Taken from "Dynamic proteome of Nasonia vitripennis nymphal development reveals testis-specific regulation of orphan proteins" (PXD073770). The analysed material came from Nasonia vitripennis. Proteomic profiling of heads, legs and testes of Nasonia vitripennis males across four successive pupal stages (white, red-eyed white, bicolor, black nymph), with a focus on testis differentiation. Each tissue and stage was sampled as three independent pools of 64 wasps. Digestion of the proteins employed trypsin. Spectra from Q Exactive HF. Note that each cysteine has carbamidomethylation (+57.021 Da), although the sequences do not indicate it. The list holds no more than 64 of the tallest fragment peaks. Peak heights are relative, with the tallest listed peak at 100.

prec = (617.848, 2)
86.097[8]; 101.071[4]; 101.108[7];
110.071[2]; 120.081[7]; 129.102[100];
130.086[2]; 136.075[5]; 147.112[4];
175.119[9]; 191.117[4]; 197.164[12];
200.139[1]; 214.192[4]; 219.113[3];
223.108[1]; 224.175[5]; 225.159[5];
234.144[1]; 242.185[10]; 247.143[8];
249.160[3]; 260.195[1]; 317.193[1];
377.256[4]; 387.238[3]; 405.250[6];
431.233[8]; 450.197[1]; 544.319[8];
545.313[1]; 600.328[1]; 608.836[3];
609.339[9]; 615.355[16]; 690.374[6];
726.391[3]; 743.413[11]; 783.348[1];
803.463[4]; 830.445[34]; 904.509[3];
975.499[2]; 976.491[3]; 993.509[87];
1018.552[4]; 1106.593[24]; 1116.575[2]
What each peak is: [(175.119, "y1 +R"), (317.193, "y3 +AA"), (431.233, "y4 +N"), (544.319, "y5 +I"), (615.355, "y6 +A"), (743.413, "y7 +Q"), (830.445, "y8 +S"), (993.509, "y9 +Y"), (1106.593, "y10 +I"), (242.185, "b2 +KI"), (405.250, "b3 +Y"), (726.391, "y7-NH3"), (975.499, "y9-H2O"), (976.491, "y9-NH3"), (224.175, "b2-H2O"), (225.159, "b2-NH3"), (387.238, "b3-H2O"), (101.108, "a1"), (214.192, "a2"), (377.256, "a3"), (608.836, "p-H2O²⁺"), (609.339, "p-NH3²⁺"), (450.197, "internal YSQA"), (86.097, "immonium L/I"), (101.071, "immonium Q"), (136.075, "immonium Y")]
Peptide: KIYSQAINAAR
Assignment confidence: 99%
PTMs: none | Formula: C54H91N17O16 | Monoisotopic mass: 1233.6830 Da | Cleavages seen: 9 of 10 | Taxon: Nasonia vitripennis | Neutral mass: 1233.681 Da | Stretches of unproven order: none